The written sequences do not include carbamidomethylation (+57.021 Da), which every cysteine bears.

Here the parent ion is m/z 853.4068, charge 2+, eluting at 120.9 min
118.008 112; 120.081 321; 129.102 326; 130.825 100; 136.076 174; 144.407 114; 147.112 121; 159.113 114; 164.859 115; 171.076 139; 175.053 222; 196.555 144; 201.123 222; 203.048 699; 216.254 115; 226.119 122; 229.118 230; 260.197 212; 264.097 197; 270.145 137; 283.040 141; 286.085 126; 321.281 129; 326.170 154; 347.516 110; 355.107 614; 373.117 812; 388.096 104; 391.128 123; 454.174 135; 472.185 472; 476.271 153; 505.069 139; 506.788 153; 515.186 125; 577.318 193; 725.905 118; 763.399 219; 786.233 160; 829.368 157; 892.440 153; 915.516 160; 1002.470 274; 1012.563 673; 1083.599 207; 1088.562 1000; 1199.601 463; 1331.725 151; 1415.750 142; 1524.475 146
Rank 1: (ac)-CTSVQPVEWTTDLK
Assignment confidence: 0.99
Close rivals: none in contention
PTMs: acetylation on the N-terminus | Elemental formula: C74H116N18O26S | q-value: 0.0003 | Taxon: Sparus aurata | Neutral mass: 1704.799 Da
Identified fragments:
mz,ion
129.102,y1-H2O+
147.112,y1+
175.053,a1+
201.123,int. VE-CO
203.048,b1+
226.119,int. QP
229.118,int. VE
260.197,y2+
286.085,b2-H2O+
326.170,int. PVE
373.117,b3-H2O+
391.128,b3+
472.185,b4-H2O+
476.271,y4+
577.318,y5+
763.399,y6+
892.440,y7+
1088.562,y9+
1199.601,y10-NH3+

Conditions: The sample was obtained from Sparus aurata. Sample details: material: liver; trial: net handling; time: 45 days. Proteins were subjected to digestion with trypsin. These spectra were measured on Q Exactive.